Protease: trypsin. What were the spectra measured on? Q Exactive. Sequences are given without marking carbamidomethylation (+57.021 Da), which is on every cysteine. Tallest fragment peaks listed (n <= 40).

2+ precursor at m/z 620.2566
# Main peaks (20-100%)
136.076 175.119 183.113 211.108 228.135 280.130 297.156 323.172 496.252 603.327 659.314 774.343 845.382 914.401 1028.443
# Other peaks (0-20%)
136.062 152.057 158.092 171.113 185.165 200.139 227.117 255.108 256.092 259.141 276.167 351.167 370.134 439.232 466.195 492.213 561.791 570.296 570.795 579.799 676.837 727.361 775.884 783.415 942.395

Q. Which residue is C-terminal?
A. Arginine, R.

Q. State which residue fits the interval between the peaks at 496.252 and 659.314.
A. Delta = 163.062; match: tyrosine (Y) (residue mass 163.063).

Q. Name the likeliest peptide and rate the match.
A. LNS[+79.9663]ADYGYTR [0.99]

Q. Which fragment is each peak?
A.
| m/z | ion |
|---|---|
| 175.12 | y1 |
| 276.17 | y2 |
| 439.23 | y3 |
| 496.25 | y4 |
| 659.31 | y5 |
| 774.34 | y6 |
| 845.38 | y7 |
| 228.14 | b2 |
| 158.09 | y1-17 |
| 259.14 | y2-17 |
| 914.40 | y8-98 |
| 1028.44 | y9-98 |
| 211.11 | b2-17 |
| 297.16 | b3-98 |
| 200.14 | a2 |
| 136.08 | imm(Y) |

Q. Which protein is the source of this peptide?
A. Pal1-domain-containing protein (NCU00687, Q7SHW7), residues 392 to 401.

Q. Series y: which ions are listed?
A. y1, y2, y3, y4, y5, y6 and y7.

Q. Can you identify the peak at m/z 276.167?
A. The ion at m/z 276.167 is y2, corresponding to the last 2 residues (TR), charge 1+.